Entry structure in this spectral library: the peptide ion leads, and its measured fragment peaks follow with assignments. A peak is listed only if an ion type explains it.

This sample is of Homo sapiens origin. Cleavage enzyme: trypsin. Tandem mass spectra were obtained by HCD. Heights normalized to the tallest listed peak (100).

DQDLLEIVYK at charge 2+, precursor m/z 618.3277
129.102/12 "y1-H2O+", 130.086/9 "y1-NH3+", 136.075/5 "imm. Y",
147.113/22 "y1+", 201.124/7 "int. DL-CO", 216.098/10 "a2+",
226.082/21 "b2-H2O+", 227.066/36 "b2-NH3+", 229.118/8 "int. DL",
243.133/20 "int. LE", 244.092/81 "b2+", 292.167/9 "y2-H2O+",
310.175/62 "y2+", 341.108/7 "b3-H2O+", 342.092/42 "b3-NH3+",
342.202/18 "int. DLL", 356.217/23 "int. LLE", 359.119/100 "b3+",
409.244/40 "y3+", 455.178/9 "b4-NH3+", 455.287/10 "int. LEIV",
469.301/7 "int. LLEI", 471.245/29 "int. DLLE", 522.328/32 "y4+",
633.361/6 "y5-H2O+", 651.371/57 "y5+", 764.455/89 "y6+",
877.538/42 "y7+", 992.566/97 "y8+", 1103.596/6 "y9-NH3+"
Match probability: 99%

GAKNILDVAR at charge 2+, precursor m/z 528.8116
129.066/2 "b2+", 158.092/2 "y1-NH3+", 175.119/13 "y1+",
200.139/8 "int. AK", 228.134/3 "int. NI", 229.130/3 "y2-NH3+",
239.150/4 "b3-H2O+", 243.145/2 "int. KN", 246.156/5 "y2+",
257.161/8 "b3+", 341.218/1 "int. NIL", 345.224/36 "y3+",
353.193/5 "b4-H2O+", 354.176/11 "b4-NH3+", 356.228/2 "int. KNI",
371.203/15 "b4+", 443.222/2 "y4-NH3+", 456.272/6 "y8-NH3++",
460.251/20 "y4+", 464.781/22 "y8++", 467.261/4 "b5-NH3+",
484.287/10 "b5+", 500.300/2 "y9++", 519.805/1 "p-H2O++",
520.298/18 "p-NH3++", 556.312/2 "y5-NH3+", 573.335/59 "y5+",
597.372/3 "b6+", 686.418/51 "y6+", 695.373/1 "b7-NH3+",
712.399/2 "b7+", 783.435/11 "y7-NH3+", 800.461/100 "y7+",
928.555/6 "y8+"
Match probability: 99%

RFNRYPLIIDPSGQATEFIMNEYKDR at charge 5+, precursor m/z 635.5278
101.072/7 "imm. Q", 102.056/4 "imm. E", 120.082/11 "imm. F",
136.077/3 "imm. Y", 167.083/3 "int. PS-H2O", 175.120/9 "y1+",
185.094/3 "int. PS", 186.089/7 "int. GQ", 203.104/5 "int. TE-CO",
229.120/4 "int. ID", 231.098/8 "int. TE", 290.148/3 "y2+",
378.169/5 "int. TEF", 474.269/5 "b7++", 478.223/6 "y7++",
530.810/16 "b8++", 534.764/7 "y8++", 581.307/7 "y4+",
587.352/11 "b9++", 608.299/16 "y9++", 644.866/100 "b10++",
663.814/4 "y10-H2O++", 672.822/10 "y10++", 693.393/5 "b11++",
710.348/3 "y5+", 723.340/18 "y11++", 727.902/4 "b12-H2O++",
728.408/5 "b12-H2O++ isotope", 736.908/19 "b12++", 749.860/4 "y12-H2O++",
758.862/17 "y12++", 765.420/17 "b13++", 814.383/4 "y13-NH3++",
824.394/12 "y6+", 829.456/13 "b14++", 842.897/4 "y14-NH3++",
864.967/3 "b15++", 865.473/4 "b15++ isotope", 938.410/3 "y7-NH3+",
943.438/6 "y16++", 955.436/21 "y7+", 1068.521/9 "y8+",
1215.590/7 "y9+"
Match probability: 99%

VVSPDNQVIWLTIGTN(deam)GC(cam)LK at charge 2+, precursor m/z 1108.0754
171.149/7 "a2+", 185.091/5 "int. SP", 199.144/9 "b2+",
213.087/5 "int. PD", 260.197/6 "y2+", 327.131/8 "int. PDN",
455.185/19 "int. PDNQ", 477.248/44 "y4+", 554.261/40 "int. PDNQV",
592.273/44 "y5+", 612.296/6 "b6+", 667.341/24 "int. PDNQVI",
723.331/12 "b7-NH3+", 732.335/8 "y7-H2O+", 740.358/20 "b7+",
750.347/100 "y7+", 822.408/9 "b8-NH3+", 839.413/12 "b8+",
863.433/30 "y8+", 952.503/12 "b9+", 964.476/79 "y9+",
1077.561/52 "y10+", 1263.648/93 "y11+", 1376.729/65 "y12+",
1377.724/68 "y12+ isotope", 1475.781/24 "y13+", 1476.784/32 "y13+ isotope"
Match probability: 99%